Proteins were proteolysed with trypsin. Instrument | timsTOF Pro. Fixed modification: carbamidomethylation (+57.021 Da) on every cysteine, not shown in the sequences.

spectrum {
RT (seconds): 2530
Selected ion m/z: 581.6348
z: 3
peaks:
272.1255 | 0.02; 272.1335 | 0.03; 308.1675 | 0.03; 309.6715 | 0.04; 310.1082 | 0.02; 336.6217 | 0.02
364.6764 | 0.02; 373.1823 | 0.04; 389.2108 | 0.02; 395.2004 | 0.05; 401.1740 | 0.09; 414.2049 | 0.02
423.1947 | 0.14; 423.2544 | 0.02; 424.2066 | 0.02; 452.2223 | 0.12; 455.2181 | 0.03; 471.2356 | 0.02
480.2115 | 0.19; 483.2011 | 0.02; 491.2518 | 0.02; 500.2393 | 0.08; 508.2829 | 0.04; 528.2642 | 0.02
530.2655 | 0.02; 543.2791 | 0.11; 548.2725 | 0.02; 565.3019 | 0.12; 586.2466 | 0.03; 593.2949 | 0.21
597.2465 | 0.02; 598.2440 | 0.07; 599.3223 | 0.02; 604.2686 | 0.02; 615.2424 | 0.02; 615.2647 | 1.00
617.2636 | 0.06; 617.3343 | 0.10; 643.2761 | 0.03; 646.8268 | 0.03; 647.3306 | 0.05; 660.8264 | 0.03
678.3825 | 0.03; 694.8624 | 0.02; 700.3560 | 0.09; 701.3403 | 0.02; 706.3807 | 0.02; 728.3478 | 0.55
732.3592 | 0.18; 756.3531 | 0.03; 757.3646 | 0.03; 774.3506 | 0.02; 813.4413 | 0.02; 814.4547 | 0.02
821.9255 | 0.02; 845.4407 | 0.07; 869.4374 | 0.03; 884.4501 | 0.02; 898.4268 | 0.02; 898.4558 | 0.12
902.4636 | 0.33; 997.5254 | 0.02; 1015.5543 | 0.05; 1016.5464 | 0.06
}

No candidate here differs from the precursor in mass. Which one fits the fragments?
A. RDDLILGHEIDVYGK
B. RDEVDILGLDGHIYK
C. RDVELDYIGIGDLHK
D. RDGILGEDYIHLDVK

B, namely RDEVDILGLDGHIYK. Number of matched b and y ions: 2 for A, 15 for B, 6 for C and 1 for D.

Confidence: 0.99
Marked peaks:
y3	423.2544
y5	617.3343
y6	732.3592
y7	845.4407
y8	902.4636
y9	1015.5543
y9^2	508.2829
b2	272.1335
b3	401.1740
b4	500.2393
b5	615.2647
b6	728.3478
b6^2	364.6764
b8	898.4558
b12^2	660.8264
y4-17	543.2791
y8-18	884.4501
y9-18	997.5254
b5-18	597.2465
b5-17	598.2440
a3	373.1823
a6	700.3560
internal-GHI	308.1675
internal-LDGH	423.1947